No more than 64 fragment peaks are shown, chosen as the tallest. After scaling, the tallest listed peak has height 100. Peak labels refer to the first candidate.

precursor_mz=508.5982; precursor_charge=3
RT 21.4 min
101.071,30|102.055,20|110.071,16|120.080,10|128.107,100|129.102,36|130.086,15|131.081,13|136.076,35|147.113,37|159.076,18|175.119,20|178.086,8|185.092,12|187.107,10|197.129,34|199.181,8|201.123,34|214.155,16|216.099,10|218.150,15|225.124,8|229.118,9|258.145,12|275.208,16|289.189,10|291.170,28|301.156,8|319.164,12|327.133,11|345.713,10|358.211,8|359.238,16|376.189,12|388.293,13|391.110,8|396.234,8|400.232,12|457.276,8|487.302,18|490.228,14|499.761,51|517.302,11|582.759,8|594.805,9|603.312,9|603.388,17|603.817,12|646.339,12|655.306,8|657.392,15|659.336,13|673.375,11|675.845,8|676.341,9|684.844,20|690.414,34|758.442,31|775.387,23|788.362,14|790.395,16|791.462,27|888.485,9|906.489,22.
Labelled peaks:
- 147.113: y1 +K
- 275.208: y2 +K
- 388.293: y3 +L
- 603.388: y5 +SQ
- 690.414: y6 +S
- 345.713: y6^2+
- 791.462: y7 +T
- 396.234: y7^2+
- 906.489: y8 +D
- 603.312: y11^2+ +GNQ
- 684.844: y12^2+ +Y
- 319.164: b2 +(ac)-IY
- 376.189: b3 +G
- 490.228: b4 +N
- 129.102: y1-H2O
- 130.086: y1-NH3
- 888.485: y8-H2O
- 594.805: y11-NH3^2+
- 675.845: y12-H2O^2+
- 676.341: y12-NH3^2+
- 301.156: b2-H2O
- 128.107: a1
- 291.170: a2
- 216.099: internal-SQ
- 457.276: internal-SQLK
- 101.071: immonium Q
- 136.076: immonium Y
- 603.817: y11^2+ isotope
Candidates, best first: {"(ac)-IYGNQDTSSQLKK": "90%"}
Theoretical neutral mass: 1522.7627 Da
Precursor mass error: +6.6 ppm
Share of listed intensity explained: 50%
Bond coverage: 11 of 12
Order not shown by the fragments: S9-Q10

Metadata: The sample was taken from Homo sapiens. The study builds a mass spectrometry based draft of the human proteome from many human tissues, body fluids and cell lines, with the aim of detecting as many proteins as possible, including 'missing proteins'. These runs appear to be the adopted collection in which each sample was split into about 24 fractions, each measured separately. Digest: trypsin. Frag. method: HCD.